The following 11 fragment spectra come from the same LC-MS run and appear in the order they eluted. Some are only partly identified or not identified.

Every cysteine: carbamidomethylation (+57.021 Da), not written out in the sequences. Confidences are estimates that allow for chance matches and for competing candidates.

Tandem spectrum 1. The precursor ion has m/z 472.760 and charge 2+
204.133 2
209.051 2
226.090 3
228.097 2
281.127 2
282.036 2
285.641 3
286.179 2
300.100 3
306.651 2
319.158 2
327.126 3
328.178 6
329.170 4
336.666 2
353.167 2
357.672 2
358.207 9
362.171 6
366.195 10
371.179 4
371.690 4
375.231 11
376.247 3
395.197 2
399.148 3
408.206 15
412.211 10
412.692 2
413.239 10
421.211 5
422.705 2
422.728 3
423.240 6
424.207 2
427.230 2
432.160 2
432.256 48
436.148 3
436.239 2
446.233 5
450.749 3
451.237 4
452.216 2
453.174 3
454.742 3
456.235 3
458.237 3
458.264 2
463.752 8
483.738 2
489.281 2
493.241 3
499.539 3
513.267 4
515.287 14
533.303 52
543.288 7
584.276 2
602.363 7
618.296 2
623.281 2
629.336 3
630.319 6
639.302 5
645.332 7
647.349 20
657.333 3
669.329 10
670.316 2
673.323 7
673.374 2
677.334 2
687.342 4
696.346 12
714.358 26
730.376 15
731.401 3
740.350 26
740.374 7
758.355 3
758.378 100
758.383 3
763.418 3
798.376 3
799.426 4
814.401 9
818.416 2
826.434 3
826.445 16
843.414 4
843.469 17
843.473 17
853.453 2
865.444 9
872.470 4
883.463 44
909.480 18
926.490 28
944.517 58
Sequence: TIT[Dehydrated]NTGSIR
Match confidence: 0.90
Calculated monoisotopic mass: 943.5087 Da
From protein: Autotransporter protein (CCNA_00290, A0A0H3C5K7)
Stretches of unproven order: I8-R9
Labelled peaks:
* 375.23 = y3
* 432.26 = y4
* 533.30 = y5
* 647.35 = y6
* 730.38 = y7
* 843.47 = y8
* 412.21 = b4
* 513.27 = b5
* 657.33 = b7
* 358.21 = y3-NH3
* 515.29 = y5-H2O
* 629.34 = y6-H2O
* 630.32 = y6-NH3
* 826.45 = y8-NH3
* 413.24 = y8-H2O++
* 395.20 = b4-NH3
* 639.30 = b7-H2O
* 463.75 = parent-H2O++
* 944.52 = parent

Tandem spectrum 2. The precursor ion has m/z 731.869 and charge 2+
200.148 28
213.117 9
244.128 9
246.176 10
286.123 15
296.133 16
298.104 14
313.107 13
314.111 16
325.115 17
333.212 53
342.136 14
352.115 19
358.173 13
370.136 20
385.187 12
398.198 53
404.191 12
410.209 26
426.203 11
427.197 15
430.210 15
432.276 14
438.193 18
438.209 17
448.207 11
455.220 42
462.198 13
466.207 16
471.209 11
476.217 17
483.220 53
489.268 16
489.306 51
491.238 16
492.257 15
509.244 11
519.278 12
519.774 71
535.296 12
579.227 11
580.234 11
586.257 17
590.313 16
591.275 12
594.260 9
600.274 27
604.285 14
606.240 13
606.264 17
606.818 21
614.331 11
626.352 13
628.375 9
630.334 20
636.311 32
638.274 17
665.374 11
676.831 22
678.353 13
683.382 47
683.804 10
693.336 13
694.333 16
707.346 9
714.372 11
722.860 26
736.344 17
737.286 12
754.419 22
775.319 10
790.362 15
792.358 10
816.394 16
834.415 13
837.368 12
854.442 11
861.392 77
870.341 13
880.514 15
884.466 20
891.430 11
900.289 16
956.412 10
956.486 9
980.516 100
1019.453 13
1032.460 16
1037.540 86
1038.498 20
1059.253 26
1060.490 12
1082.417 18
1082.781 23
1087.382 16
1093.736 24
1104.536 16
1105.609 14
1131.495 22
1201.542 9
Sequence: LSN[Ammonia-loss]GAGPEAGHGVSVK
Match confidence: 0.70
Labelled peaks:
* 246.18 = y2
* 333.21 = y3
* 432.28 = y4
* 489.31 = y5
* 626.35 = y6
* 683.38 = y7
* 754.42 = y8
* 980.52 = y10
* 1037.54 = y11
* 519.28 = y11++
* 426.20 = b5
* 483.22 = b6
* 837.37 = b10
* 665.37 = y7-H2O
* 956.41 = b11-H2O
* 600.27 = b14-H2O++
* 722.86 = parent-H2O++
* 244.13 = internal GVS

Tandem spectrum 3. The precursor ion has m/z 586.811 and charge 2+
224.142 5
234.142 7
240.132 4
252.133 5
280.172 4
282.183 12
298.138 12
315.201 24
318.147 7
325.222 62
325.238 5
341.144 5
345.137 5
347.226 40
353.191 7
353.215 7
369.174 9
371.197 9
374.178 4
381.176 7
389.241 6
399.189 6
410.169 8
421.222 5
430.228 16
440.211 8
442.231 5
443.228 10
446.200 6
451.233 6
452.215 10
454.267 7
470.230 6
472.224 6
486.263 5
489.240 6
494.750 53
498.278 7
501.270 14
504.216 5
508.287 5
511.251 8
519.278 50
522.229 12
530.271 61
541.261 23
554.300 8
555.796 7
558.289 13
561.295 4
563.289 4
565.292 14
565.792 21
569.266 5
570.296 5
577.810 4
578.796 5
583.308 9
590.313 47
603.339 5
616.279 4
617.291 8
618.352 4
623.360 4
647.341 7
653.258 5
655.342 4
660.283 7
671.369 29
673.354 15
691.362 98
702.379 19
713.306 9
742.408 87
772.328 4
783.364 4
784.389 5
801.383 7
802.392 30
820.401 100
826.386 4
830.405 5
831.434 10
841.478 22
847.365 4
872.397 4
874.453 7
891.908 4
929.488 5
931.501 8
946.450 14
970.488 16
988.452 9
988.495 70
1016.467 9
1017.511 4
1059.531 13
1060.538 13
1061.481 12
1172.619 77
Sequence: LAS[Dehydrated]VETAGDLSK
Match confidence: 0.70
Close rivals: LASVE[Dehydrated]TAGDLSK (confidence 0.10); LASVET[Dehydrated]AGDLSK (confidence 0.05)
Localization is not certain.
From protein: Probable acyl carrier protein CCNA_01221 (CCNA_01221, A0A0H3C7L7)
Labelled peaks (first sequence):
* 234.14 = y2
* 347.23 = y3
* 519.28 = y5
* 590.31 = y6
* 691.36 = y7
* 820.40 = y8
* 988.50 = y10
* 494.75 = y10++
* 1059.53 = y11
* 530.27 = y11++
* 353.22 = b4
* 583.31 = b6
* 826.39 = b9
* 501.27 = y5-H2O
* 673.35 = y7-H2O
* 802.39 = y8-H2O
* 451.23 = y9-H2O++
* 970.49 = y10-H2O
* 565.29 = b6-H2O
* 325.22 = a4
* 577.81 = parent-H2O++
* 1172.62 = parent
* 240.13 = internal AS[Dehydrated]V
* 298.14 = internal S[Dehydrated]VE
* 369.17 = internal AS[Dehydrated]VE
* 399.19 = internal S[Dehydrated]VET
* 1060.54 = y11 iso1

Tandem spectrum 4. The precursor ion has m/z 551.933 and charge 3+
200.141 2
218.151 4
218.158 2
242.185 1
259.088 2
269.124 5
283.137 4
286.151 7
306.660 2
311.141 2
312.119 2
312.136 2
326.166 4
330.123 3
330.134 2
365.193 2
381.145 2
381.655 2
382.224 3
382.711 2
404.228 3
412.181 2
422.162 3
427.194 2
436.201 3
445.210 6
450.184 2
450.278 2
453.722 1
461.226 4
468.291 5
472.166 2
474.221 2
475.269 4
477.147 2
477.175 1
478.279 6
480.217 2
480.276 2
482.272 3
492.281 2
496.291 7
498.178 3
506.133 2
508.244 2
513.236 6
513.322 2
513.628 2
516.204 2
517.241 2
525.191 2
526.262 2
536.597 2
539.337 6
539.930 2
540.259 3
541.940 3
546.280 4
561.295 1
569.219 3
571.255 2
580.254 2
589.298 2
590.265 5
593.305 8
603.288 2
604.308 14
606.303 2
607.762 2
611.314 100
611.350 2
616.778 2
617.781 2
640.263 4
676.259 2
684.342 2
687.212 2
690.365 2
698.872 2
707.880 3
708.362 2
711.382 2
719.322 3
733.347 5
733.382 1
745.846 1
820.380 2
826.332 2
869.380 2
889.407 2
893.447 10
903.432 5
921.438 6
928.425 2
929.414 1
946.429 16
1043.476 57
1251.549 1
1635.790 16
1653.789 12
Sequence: ERPIDPGS[Dehydrated]SEEAWAK
Match confidence: 0.80
Close rivals: ERPIDPGSS[Dehydrated]EEAWAK (confidence 0.05)
Localization is not certain.
From protein: Peptidoglycan-associated lipoprotein (pal, A0A0H3CC28)
Labelled peaks (first sequence):
* 218.15 = y2
* 404.23 = y3
* 475.27 = y4
* 604.31 = y5
* 733.35 = y6
* 820.38 = y7
* 889.41 = y8
* 445.21 = y8++
* 946.43 = y9
* 1043.48 = y10
* 286.15 = b2
* 496.29 = b4
* 611.31 = b5
* 708.36 = b6
* 921.44 = b9
* 461.23 = b9++
* 590.27 = b11++
* 200.14 = y2-H2O
* 436.20 = y8-H2O++
* 928.43 = y9-H2O
* 929.41 = y9-NH3
* 513.24 = y10-H2O++
* 571.26 = y11-NH3++
* 269.12 = b2-NH3
* 365.19 = b3-H2O
* 478.28 = b4-H2O
* 593.31 = b5-H2O
* 690.37 = b6-H2O
* 903.43 = b9-H2O
* 517.24 = b10-NH3++
* 616.78 = b12-H2O++
* 745.85 = b14-NH3++
* 468.29 = a4
* 893.45 = a9
* 1653.79 = parent
* 482.27 = internal RPID
* 516.20 = internal EEAW
* 569.22 = internal PGS[Dehydrated]SEE

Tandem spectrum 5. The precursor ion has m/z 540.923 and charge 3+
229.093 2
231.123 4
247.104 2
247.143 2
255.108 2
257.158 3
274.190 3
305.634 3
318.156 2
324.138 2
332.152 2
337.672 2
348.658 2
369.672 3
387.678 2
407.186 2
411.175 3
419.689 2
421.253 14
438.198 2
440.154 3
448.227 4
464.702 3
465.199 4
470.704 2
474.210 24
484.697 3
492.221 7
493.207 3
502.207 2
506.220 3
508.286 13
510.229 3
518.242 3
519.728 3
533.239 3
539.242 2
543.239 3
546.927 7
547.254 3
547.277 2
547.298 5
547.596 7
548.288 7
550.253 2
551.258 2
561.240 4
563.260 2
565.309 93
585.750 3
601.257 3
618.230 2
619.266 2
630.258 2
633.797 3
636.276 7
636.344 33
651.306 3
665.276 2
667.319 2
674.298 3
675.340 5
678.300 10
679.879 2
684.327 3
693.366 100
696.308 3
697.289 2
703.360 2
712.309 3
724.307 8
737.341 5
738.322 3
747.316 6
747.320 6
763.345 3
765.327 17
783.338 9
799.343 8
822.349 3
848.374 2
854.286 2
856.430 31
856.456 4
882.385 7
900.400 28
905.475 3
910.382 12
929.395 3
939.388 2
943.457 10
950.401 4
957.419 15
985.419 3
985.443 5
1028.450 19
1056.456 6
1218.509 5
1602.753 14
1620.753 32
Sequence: [Glu->pyro-Glu]-EDKHWSYGAGSFVR
Match confidence: 0.55
Labelled peaks:
* 274.19 = y2
* 421.25 = y3
* 508.29 = y4
* 565.31 = y5
* 636.34 = y6
* 693.37 = y7
* 856.43 = y8
* 943.46 = y9
* 633.80 = y11++
* 492.22 = b4
* 678.30 = b5
* 765.33 = b6
* 464.70 = b7++
* 985.42 = b8
* 493.21 = b8++
* 1056.46 = b9
* 674.30 = b12++
* 257.16 = y2-NH3
* 547.30 = y5-H2O
* 548.29 = y5-NH3
* 474.21 = b4-H2O
* 747.32 = b6-H2O
* 910.38 = b7-H2O
* 484.70 = b8-NH3++
* 519.73 = b9-H2O++
* 665.28 = b12-H2O++
* 957.42 = a8
* 1620.75 = parent
* 247.14 = internal FV
* 411.18 = internal HWS

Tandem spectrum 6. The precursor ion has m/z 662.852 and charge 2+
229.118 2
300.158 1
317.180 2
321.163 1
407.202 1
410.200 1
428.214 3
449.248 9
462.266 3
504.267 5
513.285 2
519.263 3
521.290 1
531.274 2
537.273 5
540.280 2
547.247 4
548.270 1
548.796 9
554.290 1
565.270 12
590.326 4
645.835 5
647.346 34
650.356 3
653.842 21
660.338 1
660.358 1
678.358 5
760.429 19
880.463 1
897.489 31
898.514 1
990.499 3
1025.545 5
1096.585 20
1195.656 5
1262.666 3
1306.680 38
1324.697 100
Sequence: EVAQHLGQSTVR
Match confidence: 0.99
Calculated monoisotopic mass: 1323.6895 Da
From protein: ATP synthase subunit beta (atpD, Q9A2V9)
Stretches of unproven order: S9-R12
Labelled peaks:
* 462.27 = y4
* 590.33 = y5
* 647.35 = y6
* 760.43 = y7
* 897.49 = y8
* 449.25 = y8++
* 1025.55 = y9
* 1096.59 = y10
* 548.80 = y10++
* 1195.66 = y11
* 229.12 = b2
* 300.16 = b3
* 428.21 = b4
* 565.27 = b5
* 678.36 = b6
* 880.46 = y8-NH3
* 540.28 = y10-NH3++
* 410.20 = b4-H2O
* 653.84 = parent-H2O++
* 1324.70 = parent

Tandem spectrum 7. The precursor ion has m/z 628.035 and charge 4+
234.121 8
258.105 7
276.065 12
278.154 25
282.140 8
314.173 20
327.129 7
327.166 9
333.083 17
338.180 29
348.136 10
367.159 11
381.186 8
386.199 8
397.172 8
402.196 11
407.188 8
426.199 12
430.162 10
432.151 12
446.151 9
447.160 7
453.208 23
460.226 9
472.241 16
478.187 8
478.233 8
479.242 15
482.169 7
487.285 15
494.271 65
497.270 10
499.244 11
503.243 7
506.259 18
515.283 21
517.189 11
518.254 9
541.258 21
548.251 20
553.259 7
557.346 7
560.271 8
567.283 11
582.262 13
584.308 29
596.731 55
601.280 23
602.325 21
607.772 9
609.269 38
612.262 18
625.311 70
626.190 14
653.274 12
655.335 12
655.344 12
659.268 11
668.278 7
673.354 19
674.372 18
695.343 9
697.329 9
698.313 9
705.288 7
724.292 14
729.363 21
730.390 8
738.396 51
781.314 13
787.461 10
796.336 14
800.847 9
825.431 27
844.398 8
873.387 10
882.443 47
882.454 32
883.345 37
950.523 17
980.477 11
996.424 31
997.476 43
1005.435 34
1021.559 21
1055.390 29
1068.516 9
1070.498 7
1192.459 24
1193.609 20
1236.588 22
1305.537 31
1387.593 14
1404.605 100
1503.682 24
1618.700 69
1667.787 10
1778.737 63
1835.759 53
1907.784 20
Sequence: AKDSLSAGCDVVLHCNGDMAEMK at M+1
Match confidence: 0.90
Calculated monoisotopic mass: 2507.0913 Da
From protein: beta-N-acetylhexosaminidase (CCNA_02085, A0A0H3C9G9)
Stretches of unproven order: A1-S4, C15-N16, M22-K23
Labelled peaks:
* 278.15 = y2
* 407.19 = y3
* 478.23 = y4
* 609.27 = y5
* 724.29 = y6
* 781.31 = y7
* 1055.39 = y9
* 1192.46 = y10
* 596.73 = y10++
* 1305.54 = y11
* 653.27 = y11++
* 1404.61 = y12
* 1503.68 = y13
* 1618.70 = y14
* 1778.74 = y15
* 1835.76 = y16
* 402.20 = b4
* 515.28 = b5
* 602.33 = b6
* 673.35 = b7
* 1005.44 = b10
* 460.23 = y4-H2O
* 1387.59 = y12-NH3
* 800.85 = y14-H2O++
* 497.27 = b5-H2O
* 584.31 = b6-H2O
* 655.34 = b7-H2O
* 873.39 = b9-NH3
* 487.29 = a5
* 314.17 = internal DVV

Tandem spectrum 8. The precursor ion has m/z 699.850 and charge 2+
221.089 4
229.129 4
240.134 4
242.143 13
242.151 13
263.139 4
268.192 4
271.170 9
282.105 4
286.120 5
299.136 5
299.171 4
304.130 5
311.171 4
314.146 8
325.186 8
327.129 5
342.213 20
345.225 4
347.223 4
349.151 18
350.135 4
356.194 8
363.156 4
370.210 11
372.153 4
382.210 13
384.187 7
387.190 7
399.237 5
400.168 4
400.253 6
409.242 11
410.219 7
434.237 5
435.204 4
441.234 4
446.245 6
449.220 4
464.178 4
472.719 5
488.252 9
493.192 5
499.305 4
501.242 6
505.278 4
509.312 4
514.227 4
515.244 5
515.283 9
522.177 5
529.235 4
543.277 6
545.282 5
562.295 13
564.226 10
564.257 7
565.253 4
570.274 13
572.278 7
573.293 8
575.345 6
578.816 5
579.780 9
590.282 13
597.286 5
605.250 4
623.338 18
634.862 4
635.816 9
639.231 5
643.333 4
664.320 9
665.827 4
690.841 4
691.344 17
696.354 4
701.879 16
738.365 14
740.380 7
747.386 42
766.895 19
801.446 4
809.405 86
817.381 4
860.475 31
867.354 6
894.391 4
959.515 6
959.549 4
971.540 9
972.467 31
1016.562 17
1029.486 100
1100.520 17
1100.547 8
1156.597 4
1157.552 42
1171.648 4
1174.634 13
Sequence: AGLGAGYADDVYVK
Match confidence: 0.99
Calculated monoisotopic mass: 1397.6827 Da
From protein: Alanine dehydrogenase (CCNA_03689, A0A0H3CC84)
Stretches of unproven order: D10-V11, Y12-K14
Labelled peaks:
* 409.24 = y3
* 623.34 = y5
* 738.37 = y6
* 809.41 = y7
* 972.47 = y8
* 1029.49 = y9
* 515.24 = y9++
* 1100.52 = y10
* 1157.55 = y11
* 635.82 = y12++
* 664.32 = y13++
* 242.15 = b3
* 299.17 = b4
* 370.21 = b5
* 590.28 = b7
* 570.27 = y11-H2O++
* 572.28 = b7-H2O
* 342.21 = a5
* 562.30 = a7
* 690.84 = parent-H2O++
* 691.34 = parent-NH3++
* 221.09 = internal GY
* 263.14 = internal VY
* 349.15 = internal GAGY
* 350.14 = internal YAD
* 493.19 = internal DDVY

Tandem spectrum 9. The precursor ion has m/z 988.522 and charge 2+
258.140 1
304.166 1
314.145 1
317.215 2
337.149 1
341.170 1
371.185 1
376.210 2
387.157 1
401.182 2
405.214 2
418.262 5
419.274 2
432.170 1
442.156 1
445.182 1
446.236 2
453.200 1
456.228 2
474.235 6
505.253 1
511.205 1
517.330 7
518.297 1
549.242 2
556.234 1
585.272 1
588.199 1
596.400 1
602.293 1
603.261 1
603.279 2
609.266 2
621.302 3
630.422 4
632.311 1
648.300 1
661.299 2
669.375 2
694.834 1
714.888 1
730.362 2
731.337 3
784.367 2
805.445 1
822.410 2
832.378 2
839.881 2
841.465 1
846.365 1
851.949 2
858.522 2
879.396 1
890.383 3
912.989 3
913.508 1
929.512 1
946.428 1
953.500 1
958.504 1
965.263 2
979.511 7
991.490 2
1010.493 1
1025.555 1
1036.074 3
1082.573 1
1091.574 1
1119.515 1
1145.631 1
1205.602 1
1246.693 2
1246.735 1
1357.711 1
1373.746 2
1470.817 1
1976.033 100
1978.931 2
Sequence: APSFAEQTNTAEVLVTGIK
Match confidence: 0.99
Calculated monoisotopic mass: 1975.0262 Da
From protein: ATP synthase subunit beta (atpD, Q9A2V9)
Stretches of unproven order: A1-A5, T10-A11, E12-V13, G17-K19
Labelled peaks:
* 317.22 = y3
* 418.26 = y4
* 517.33 = y5
* 630.42 = y6
* 858.52 = y8
* 1373.75 = y13
* 474.24 = b5
* 603.28 = b6
* 731.34 = b7
* 832.38 = b8
* 946.43 = b9
* 851.95 = y16-H2O++
* 456.23 = b5-H2O
* 585.27 = b6-H2O
* 446.24 = a5
* 979.51 = parent-H2O++

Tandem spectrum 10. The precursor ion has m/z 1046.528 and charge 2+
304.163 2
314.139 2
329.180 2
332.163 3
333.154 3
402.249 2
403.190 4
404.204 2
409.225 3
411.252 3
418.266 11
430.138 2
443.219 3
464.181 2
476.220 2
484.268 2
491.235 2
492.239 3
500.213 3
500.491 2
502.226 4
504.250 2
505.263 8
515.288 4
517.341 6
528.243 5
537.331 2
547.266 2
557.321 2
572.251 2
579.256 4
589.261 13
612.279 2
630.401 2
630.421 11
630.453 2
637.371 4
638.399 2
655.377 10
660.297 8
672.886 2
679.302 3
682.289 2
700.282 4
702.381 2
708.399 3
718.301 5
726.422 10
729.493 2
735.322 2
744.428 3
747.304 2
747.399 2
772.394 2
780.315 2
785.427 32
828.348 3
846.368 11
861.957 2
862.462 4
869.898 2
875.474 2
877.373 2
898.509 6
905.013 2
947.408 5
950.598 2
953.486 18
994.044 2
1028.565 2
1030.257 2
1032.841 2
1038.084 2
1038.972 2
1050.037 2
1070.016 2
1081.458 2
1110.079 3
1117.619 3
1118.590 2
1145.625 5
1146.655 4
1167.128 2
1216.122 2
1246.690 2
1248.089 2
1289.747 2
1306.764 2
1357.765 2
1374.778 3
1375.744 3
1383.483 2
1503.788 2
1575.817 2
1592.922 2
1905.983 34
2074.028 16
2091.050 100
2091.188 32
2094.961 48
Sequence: DAPSFAEQTN[Deamidated]TAEVLVTGIK
Match confidence: 0.85
Calculated monoisotopic mass: 2091.0372 Da
From protein: ATP synthase subunit beta (atpD, Q9A2V9)
Stretches of unproven order: D1-A2, P3-A6, N10-E13, T17-K20
Labelled peaks:
* 418.27 = y4
* 517.34 = y5
* 630.42 = y6
* 729.49 = y7
* 1145.63 = y11
* 1246.69 = y12
* 1503.79 = y14
* 1905.98 = y18
* 953.49 = y18++
* 589.26 = b6
* 718.30 = b7
* 846.37 = b8
* 947.41 = b9
* 500.21 = b5-H2O
* 700.28 = b7-H2O
* 828.35 = b8-H2O
* 332.16 = internal PSF
* 660.30 = internal PSFAEQ

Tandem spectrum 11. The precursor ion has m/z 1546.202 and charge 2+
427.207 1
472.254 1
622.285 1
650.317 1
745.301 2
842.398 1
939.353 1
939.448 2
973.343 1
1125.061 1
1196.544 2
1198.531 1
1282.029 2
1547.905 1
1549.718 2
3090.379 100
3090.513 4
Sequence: GEQSYIFMDQPPSLETAPCPPDASPAER at M+1
Match confidence: 0.60
Labelled peaks:
* 472.25 = y4
* 842.40 = y8
* 939.45 = y9
* 1196.54 = y11
* 1198.53 = y22-NH3++
* 3090.38 = parent

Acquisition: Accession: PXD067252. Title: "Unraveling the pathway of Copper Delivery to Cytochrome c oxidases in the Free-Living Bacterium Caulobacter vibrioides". Taxon: Caulobacter vibrioides NA1000. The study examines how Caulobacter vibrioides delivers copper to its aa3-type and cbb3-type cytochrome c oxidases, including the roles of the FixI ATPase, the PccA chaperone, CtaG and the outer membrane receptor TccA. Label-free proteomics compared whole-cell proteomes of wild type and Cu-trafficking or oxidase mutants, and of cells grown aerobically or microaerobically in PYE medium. Experimental condition: strain: NA1000; material: whole cells. The peptides come from proteins digested with trypsin. The peptides were measured on timsTOF Pro.